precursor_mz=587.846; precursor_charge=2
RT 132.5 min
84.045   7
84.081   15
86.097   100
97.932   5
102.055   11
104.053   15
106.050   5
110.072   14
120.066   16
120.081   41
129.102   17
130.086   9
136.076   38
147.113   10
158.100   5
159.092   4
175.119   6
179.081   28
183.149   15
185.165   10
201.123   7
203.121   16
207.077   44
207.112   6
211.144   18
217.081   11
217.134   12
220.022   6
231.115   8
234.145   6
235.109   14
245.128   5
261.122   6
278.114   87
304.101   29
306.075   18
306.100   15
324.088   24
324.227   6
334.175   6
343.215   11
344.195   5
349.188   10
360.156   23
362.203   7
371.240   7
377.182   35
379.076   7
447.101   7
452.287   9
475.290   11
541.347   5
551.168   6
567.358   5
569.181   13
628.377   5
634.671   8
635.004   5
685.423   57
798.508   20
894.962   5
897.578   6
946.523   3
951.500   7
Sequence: [Carbamyl]-YAVLPLLQSK (fairly confident, 90%)
PTMs: carbamylation on the N-terminus
Matched intensity: 58%
Bonds covered: 8 of 9
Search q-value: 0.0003
Observed mass: 1173.677 Da
Order taken from the database: P5-L6
Annotation:
  84.045 imm Q-NH3
  84.081 imm K-NH3
  86.097 imm L/I
  129.102 y1-H2O
  130.086 y1-NH3
  136.076 imm Y
  147.113 y1
  179.081 a1
  183.149 internal-LP-CO
  207.077 b1
  211.144 internal-LP
  234.145 y2
  278.114 b2
  324.227 internal-LPL
  343.215 y6^2
  344.195 y3-H2O
  349.188 a3
  362.203 y3
  377.182 b3
  452.287 internal-PLLQ
  475.290 y4
  685.423 y6
  798.508 y7
  897.578 y8

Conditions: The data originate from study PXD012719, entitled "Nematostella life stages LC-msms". In terms of species, the sample is from Nematostella vectensis. Proteins were subjected to digestion with trypsin. Instrument and fragmentation method: Q Exactive, HCD.